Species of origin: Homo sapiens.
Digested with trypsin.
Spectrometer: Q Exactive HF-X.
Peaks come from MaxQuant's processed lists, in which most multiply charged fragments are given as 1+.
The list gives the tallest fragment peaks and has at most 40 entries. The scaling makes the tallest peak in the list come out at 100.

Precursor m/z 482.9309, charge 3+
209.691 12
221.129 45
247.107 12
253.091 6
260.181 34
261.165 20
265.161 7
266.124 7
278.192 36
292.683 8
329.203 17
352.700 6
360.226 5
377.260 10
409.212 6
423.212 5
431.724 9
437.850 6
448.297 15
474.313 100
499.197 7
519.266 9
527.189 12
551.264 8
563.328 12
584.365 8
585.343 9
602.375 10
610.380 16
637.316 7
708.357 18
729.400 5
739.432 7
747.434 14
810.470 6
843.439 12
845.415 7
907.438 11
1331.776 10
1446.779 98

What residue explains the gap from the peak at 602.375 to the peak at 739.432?
Taking the difference yields 137.057, in agreement with histidine (H), residue mass 137.059.

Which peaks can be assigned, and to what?
| m/z | ion |
|---|---|
| 278.192 | y2 |
| 377.260 | y3 |
| 474.313 | y4 |
| 602.375 | y5 |
| 739.432 | y6 |
| 810.470 | y7 |
| 260.181 | b2 |
| 637.316 | b5 |
| 708.357 | b6 |
| 845.415 | b7 |
| 423.212 | b7++ |
| 261.165 | y2-NH3 |
| 585.343 | y5-NH3 |
| 329.203 | b3-H3PO4 |
| 610.380 | b6-H3PO4 |
| 747.434 | b7-H3PO4 |
| 1446.779 | precursor |
| 266.124 | internal-HQ |

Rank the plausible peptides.
R[Label:13C(6)]PS[Phospho]PLAHQPVPR[Label:13C(6)] (prob. 99%)

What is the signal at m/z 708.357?
m/z 708.357, ion b6, the first 6 residues (RPSPLA), charge 1+.

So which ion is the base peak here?
m/z 474.313 is identified as y4, representing the last 4 residues (PVPR), charge 1+.

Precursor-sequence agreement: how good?
Referenced to the computed m/z of 482.9305, the error is +0.9 ppm.